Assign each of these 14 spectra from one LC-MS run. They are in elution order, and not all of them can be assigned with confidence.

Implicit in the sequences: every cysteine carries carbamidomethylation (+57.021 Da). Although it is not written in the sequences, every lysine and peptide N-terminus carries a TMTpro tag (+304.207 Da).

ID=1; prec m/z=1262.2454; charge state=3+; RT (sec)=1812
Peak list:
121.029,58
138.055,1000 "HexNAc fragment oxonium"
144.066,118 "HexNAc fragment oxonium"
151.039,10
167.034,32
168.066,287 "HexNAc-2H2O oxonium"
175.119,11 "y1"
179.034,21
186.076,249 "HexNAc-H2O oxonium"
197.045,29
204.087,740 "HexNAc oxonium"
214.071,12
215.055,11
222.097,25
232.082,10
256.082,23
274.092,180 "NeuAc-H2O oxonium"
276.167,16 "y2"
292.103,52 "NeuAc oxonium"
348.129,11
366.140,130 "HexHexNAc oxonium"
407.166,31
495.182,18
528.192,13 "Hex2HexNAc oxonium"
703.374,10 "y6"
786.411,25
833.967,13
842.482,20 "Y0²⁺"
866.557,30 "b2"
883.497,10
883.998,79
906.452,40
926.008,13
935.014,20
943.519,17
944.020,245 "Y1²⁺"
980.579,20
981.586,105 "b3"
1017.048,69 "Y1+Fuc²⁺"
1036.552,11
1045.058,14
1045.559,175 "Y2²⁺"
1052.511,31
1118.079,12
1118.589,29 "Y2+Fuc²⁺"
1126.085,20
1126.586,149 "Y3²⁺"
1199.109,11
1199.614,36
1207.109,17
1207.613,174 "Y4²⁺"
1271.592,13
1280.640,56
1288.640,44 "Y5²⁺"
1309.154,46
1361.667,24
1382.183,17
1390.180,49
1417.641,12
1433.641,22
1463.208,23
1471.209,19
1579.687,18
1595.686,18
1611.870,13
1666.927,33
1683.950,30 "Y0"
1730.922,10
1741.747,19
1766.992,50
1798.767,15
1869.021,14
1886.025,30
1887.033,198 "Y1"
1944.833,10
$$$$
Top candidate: KEDALN(HexNAc5Hex4Fuc1NeuAc1)ETR (90%)
Organism: Homo sapiens | Precursor neutral mass: 3783.714 Da

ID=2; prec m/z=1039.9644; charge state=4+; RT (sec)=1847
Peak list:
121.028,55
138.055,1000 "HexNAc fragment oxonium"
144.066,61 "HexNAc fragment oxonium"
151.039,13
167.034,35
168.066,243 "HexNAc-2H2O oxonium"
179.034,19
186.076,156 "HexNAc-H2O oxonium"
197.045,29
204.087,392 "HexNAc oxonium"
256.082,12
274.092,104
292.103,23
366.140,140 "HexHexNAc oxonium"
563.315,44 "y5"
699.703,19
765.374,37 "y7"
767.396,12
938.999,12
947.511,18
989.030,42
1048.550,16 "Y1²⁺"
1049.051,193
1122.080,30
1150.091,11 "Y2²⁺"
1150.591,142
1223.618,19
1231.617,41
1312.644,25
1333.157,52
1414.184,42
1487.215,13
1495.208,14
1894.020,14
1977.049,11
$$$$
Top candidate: YKNNSDISSTR, glycosylated (about 2264 Da of glycan, composition uncertain) (90%)
Precursor neutral mass: 4155.828 Da

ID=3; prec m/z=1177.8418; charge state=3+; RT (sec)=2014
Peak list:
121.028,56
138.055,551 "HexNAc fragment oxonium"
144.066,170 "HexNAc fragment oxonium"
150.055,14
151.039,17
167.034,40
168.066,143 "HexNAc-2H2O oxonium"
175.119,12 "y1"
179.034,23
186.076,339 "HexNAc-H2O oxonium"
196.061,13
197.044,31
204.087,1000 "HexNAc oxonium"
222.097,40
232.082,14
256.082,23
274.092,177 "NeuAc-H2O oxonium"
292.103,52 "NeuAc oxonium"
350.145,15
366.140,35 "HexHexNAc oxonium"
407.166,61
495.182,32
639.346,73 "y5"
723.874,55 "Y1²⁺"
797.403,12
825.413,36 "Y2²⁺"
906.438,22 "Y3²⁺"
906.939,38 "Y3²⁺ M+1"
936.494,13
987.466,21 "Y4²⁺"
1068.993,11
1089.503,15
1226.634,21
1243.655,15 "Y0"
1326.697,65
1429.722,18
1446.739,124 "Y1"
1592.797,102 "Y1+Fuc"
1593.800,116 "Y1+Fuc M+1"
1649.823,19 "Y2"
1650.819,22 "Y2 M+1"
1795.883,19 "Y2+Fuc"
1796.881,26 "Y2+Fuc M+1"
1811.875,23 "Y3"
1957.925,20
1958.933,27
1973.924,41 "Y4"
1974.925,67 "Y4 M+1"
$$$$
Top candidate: ANDTSYIR carrying about 2288 Da of N-glycan of unsettled composition (90%)
Precursor neutral mass: 3530.504 Da

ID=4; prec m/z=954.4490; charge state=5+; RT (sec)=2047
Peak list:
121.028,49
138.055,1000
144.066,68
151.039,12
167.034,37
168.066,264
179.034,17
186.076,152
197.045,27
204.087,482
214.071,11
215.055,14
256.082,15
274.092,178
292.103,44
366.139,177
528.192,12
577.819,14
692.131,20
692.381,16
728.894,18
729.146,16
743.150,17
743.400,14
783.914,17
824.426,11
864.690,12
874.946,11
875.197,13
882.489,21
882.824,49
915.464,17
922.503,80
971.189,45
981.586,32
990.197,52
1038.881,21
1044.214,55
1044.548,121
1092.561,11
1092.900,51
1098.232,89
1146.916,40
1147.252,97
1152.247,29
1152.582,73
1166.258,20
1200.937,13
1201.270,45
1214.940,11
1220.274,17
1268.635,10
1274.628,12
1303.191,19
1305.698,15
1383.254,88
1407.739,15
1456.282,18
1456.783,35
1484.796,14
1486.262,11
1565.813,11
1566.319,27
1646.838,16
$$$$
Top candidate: no peptide assigned
Precursor neutral mass: 4767.209 Da

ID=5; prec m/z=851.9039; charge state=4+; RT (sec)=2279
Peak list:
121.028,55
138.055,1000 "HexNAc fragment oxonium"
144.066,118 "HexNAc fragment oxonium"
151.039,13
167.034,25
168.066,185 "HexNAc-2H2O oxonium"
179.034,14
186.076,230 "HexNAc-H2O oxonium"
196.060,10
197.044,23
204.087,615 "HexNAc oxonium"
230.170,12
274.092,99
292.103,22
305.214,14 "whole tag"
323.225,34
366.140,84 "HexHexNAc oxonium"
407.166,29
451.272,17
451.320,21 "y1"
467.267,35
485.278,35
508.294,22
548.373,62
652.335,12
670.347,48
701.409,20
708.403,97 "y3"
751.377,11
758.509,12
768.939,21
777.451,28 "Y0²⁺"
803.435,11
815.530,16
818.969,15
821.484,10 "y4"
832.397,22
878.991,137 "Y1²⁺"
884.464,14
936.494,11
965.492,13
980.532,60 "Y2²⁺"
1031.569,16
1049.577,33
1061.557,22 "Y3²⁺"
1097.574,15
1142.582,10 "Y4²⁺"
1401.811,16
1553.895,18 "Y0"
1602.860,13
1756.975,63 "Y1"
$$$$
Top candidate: GGNVTLPCK, glycosylated (about 1851 Da of glycan, composition uncertain) (90%)
Precursor neutral mass: 3403.586 Da

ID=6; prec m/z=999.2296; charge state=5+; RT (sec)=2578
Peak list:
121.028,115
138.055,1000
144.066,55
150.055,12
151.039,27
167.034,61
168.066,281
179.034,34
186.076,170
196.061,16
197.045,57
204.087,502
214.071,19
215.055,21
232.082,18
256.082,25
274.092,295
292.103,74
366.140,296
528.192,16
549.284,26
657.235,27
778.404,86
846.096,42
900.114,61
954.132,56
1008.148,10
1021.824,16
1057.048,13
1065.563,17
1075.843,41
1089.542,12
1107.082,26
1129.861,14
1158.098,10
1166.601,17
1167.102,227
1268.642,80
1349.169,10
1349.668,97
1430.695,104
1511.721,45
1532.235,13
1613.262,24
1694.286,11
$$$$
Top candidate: unassigned
Precursor neutral mass: 4991.112 Da

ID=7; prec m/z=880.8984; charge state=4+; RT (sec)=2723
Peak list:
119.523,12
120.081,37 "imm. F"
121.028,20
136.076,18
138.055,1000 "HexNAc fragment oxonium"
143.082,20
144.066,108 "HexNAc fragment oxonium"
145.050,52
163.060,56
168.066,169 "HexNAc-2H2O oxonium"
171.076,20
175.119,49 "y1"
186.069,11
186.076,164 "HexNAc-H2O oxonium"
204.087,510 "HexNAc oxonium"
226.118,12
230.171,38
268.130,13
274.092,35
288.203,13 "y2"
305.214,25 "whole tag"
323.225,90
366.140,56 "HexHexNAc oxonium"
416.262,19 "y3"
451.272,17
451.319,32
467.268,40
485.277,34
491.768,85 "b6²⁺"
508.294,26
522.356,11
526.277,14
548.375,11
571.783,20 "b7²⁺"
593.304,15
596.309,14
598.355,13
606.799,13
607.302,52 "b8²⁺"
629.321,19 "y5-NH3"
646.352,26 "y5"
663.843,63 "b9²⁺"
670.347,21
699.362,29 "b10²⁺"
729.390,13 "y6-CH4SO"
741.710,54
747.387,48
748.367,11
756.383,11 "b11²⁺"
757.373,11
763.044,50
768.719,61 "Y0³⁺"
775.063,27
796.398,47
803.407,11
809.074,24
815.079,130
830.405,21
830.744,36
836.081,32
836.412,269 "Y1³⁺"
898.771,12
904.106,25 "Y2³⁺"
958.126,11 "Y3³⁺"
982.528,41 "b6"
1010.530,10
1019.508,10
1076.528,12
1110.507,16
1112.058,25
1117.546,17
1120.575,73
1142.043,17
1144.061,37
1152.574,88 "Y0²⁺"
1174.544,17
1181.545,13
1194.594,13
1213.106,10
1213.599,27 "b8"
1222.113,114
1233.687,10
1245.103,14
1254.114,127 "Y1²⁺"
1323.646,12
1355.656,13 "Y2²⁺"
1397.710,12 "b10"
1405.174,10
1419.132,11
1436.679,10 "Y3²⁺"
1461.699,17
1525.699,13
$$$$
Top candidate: RGTFTDCALAN(HexNAc2Hex5)M(ox)TEQIR (90%)
Organism: Homo sapiens | Precursor neutral mass: 3519.564 Da

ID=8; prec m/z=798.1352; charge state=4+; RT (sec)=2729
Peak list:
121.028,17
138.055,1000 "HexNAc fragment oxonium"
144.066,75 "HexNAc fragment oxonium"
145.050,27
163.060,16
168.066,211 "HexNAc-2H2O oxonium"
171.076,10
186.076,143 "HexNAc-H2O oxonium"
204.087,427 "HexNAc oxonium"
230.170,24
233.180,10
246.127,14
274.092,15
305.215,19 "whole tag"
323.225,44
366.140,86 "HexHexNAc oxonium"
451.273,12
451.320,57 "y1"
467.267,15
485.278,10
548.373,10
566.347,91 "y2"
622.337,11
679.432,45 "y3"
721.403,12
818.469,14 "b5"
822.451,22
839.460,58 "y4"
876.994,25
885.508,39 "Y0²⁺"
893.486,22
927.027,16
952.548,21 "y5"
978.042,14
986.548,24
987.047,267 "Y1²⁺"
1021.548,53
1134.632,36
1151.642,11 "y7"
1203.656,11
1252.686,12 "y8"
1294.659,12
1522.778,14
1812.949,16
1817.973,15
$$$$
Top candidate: N(HexNAc3Hex5)VTAQICIDK (90%)
Organism: Homo sapiens | Precursor neutral mass: 3188.512 Da

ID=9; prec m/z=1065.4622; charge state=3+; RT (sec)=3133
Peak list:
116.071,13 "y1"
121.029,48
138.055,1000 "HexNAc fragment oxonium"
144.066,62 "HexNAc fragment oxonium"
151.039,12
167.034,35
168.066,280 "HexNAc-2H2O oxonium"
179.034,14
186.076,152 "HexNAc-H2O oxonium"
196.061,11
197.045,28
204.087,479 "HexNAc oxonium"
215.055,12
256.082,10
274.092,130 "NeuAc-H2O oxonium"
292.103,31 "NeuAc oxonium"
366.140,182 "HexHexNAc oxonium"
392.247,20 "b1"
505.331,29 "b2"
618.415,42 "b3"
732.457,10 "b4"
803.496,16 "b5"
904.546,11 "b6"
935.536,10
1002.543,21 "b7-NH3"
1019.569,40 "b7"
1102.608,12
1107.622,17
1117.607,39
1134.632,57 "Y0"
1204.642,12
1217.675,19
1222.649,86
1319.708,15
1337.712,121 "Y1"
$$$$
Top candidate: SIINATDP, glycosylated (about 2060 Da of glycan, composition uncertain) (90%)
Precursor neutral mass: 3193.365 Da

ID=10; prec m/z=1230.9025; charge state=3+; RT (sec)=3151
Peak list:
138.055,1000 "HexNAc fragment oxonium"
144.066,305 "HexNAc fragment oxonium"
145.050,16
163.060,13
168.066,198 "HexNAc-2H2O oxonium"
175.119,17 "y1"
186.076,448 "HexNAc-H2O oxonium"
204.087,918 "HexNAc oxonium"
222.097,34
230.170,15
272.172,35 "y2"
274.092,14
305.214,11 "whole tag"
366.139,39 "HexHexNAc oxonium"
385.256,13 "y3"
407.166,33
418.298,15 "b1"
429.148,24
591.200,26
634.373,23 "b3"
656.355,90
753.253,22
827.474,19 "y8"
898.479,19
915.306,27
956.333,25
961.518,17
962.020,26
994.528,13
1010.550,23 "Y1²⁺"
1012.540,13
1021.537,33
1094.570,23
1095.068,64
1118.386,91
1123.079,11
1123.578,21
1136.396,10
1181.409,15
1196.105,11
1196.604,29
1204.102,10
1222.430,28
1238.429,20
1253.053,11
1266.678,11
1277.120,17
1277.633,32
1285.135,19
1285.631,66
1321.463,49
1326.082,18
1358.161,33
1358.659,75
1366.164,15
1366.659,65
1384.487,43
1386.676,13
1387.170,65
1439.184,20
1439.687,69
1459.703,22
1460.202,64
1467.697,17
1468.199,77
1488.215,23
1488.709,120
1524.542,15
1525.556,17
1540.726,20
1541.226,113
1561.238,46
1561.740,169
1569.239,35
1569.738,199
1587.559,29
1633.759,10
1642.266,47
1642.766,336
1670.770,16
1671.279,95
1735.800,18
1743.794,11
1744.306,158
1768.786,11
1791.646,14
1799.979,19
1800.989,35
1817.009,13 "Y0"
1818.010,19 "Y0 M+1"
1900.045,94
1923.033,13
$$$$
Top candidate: ITDIENGSLANIPR, glycosylated (about 1874 Da of glycan, composition uncertain) (90%)
Precursor neutral mass: 3689.686 Da

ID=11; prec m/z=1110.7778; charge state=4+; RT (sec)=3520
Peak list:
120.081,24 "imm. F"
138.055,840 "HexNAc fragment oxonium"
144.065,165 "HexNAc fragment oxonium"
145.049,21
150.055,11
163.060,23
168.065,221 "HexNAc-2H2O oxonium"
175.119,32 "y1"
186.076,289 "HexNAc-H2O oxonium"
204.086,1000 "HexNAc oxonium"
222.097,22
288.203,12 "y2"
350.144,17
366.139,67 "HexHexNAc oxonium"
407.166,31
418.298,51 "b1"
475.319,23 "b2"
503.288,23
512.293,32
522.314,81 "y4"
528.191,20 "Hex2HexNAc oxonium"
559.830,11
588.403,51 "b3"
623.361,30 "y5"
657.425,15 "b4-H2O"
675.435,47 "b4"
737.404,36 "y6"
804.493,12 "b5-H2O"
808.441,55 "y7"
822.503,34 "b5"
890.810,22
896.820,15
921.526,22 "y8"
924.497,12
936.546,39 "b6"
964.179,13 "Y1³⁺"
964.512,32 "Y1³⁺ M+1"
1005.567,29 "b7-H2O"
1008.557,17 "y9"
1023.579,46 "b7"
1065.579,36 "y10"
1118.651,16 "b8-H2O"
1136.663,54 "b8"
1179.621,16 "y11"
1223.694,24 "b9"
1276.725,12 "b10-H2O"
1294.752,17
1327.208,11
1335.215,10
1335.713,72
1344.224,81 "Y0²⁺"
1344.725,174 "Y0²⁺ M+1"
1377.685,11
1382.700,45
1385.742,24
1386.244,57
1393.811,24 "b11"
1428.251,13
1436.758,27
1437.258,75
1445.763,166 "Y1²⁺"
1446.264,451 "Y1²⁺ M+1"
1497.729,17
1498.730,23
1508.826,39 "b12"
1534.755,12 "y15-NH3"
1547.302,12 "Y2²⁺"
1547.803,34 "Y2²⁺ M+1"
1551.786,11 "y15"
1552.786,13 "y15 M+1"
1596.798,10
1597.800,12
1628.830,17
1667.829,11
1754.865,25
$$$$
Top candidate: LGLSFNSISAVDNGSLANTPHLR, glycosylated (about 1753 Da of glycan, composition uncertain) (90%)
Precursor neutral mass: 4439.082 Da

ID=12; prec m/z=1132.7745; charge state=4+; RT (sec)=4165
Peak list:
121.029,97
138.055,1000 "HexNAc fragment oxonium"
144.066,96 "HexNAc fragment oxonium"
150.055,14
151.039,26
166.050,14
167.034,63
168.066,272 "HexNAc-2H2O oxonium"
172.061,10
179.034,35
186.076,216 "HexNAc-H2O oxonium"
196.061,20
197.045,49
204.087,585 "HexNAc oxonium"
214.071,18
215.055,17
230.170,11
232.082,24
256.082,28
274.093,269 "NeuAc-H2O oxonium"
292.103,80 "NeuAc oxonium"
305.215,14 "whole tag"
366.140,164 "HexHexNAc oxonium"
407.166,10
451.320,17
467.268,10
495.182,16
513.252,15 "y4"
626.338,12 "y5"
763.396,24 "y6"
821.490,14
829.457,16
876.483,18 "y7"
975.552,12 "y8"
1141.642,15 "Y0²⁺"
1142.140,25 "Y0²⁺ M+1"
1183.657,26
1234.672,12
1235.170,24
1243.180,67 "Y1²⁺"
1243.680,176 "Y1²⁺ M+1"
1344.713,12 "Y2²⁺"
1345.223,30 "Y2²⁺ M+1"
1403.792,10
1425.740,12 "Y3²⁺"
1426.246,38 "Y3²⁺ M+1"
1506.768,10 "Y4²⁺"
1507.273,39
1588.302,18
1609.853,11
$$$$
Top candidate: NSFN(HexNAc5Hex4NeuAc2)ISNLLVLHLSHNR (90%)
Organism: Homo sapiens | Precursor neutral mass: 4527.069 Da

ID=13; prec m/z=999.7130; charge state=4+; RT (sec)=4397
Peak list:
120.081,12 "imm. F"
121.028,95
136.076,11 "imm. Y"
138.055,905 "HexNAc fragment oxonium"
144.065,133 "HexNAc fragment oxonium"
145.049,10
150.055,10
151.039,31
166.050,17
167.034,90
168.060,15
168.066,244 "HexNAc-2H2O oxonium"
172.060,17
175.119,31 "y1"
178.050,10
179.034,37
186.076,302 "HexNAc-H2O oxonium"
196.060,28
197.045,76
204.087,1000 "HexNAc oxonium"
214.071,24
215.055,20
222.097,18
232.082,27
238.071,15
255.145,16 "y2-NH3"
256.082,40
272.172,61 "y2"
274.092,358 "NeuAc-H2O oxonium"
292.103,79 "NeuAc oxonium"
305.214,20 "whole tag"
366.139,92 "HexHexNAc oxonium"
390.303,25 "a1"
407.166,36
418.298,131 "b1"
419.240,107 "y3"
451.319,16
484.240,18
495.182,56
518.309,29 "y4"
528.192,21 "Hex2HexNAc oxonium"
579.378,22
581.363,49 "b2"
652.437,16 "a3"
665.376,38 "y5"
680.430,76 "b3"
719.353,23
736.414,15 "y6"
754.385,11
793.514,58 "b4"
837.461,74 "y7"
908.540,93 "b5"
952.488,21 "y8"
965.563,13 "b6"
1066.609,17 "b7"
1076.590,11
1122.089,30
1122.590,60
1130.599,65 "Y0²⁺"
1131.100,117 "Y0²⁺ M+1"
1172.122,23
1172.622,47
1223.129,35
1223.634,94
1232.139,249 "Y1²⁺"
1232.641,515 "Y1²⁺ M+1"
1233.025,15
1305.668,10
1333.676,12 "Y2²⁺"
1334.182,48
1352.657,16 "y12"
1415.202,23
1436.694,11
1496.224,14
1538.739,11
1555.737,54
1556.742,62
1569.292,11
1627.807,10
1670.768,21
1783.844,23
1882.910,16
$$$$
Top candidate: IYVLDGTQNDTAFVFPR with an N-glycan of about 1736 Da, composition not settled (90%)
Precursor neutral mass: 3994.823 Da

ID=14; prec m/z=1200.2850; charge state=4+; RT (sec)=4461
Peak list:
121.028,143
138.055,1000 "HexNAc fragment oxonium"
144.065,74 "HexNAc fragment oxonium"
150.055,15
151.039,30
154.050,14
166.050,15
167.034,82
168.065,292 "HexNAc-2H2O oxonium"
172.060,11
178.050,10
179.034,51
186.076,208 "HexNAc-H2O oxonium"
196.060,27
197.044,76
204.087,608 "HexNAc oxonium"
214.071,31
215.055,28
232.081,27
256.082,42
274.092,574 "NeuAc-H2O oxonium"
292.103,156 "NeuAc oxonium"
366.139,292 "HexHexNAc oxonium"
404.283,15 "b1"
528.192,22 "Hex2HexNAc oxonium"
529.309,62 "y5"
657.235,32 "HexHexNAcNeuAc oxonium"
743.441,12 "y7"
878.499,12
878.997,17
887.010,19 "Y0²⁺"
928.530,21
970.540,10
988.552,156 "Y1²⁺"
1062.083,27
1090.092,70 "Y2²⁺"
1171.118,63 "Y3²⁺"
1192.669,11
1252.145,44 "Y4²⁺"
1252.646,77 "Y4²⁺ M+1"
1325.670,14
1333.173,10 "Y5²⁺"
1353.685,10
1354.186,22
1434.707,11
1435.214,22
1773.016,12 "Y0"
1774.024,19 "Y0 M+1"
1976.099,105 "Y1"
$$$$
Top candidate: VEAAQNLTLPGSLR, glycosylated (about 3024 Da of glycan, composition uncertain), taking the precursor as the M+1 isotope peak (90%)
Precursor neutral mass: 4797.111 Da

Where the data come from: Organism: Homo sapiens. Guanidine HCl extracts of valve leaflets; reduction, alkylation, trypsin/LysC digestion, C18 cleanup, TMTpro 16plex labelling, HILIC-Z glycopeptide enrichment into 16 fractions; nanoLC C18 on Orbitrap Ascend with HCD-alt-EThcD. Recorded for this sample: material: aortic valve leaflet; extract: guanidine HCl extract, glycopeptide enriched (HILIC-Z); multiplexed groups: control valve, noncalcified and calcified regions of diseased valve, pooled reference. Digestion was done with trypsin. Tandem mass spectra were obtained on Orbitrap Ascend by means of HCD fragmentation.